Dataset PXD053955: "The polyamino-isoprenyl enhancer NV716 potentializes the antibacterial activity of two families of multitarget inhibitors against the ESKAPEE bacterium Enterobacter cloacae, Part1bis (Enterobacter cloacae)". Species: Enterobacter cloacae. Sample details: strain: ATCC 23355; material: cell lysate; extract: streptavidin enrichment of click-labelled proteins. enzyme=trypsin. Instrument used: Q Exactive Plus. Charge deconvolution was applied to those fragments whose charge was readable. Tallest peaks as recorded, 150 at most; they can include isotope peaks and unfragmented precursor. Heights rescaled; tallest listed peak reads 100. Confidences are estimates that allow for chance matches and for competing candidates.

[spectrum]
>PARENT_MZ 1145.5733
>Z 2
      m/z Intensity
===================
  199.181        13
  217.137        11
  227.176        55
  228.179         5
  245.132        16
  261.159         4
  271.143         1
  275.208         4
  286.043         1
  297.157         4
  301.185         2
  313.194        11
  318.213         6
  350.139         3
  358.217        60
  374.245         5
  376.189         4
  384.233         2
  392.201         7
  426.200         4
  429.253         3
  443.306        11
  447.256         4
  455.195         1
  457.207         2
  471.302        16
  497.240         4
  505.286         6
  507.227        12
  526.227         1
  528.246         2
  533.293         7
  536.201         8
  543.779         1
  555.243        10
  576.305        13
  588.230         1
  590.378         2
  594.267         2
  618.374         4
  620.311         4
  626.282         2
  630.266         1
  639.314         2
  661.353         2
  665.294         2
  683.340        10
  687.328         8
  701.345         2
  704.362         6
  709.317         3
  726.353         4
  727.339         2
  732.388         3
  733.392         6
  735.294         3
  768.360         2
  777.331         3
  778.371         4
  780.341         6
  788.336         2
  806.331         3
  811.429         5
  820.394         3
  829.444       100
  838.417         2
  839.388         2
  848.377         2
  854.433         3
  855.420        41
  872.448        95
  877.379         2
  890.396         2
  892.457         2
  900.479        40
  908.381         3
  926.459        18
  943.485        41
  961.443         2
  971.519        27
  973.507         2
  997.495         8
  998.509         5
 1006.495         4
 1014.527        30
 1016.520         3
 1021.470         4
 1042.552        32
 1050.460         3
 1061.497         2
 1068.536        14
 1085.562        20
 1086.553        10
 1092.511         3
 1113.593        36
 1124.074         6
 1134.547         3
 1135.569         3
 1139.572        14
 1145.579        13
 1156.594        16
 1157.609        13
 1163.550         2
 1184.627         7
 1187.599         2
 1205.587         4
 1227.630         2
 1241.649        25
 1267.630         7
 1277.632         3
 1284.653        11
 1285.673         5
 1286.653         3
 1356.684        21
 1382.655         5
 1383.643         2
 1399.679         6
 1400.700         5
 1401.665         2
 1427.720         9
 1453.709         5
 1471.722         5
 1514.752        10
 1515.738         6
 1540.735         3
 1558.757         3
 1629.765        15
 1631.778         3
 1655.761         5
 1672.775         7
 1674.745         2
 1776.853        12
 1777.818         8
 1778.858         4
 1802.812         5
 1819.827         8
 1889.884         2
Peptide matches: no peptide assigned